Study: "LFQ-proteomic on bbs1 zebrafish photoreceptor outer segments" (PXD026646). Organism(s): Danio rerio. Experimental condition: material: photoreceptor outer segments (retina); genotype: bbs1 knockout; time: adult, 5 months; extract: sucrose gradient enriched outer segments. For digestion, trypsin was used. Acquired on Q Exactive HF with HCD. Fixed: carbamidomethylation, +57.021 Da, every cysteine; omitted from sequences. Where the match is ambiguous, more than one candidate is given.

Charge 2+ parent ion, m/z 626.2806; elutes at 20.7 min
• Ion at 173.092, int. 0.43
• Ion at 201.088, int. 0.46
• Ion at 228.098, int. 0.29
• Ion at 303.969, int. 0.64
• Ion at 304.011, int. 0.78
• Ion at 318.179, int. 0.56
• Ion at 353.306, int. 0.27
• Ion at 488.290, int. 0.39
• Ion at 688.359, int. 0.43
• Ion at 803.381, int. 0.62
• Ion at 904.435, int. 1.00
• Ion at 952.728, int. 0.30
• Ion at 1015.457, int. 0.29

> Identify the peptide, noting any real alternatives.
AEM(ox)TDAEGLGNK
Probability: 99%

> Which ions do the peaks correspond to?
a2 173.092
b2 201.088
y3 318.179
y5 488.290
y7 688.359
y8 803.381
y9 904.435

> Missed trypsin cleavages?
Missed sites: 0.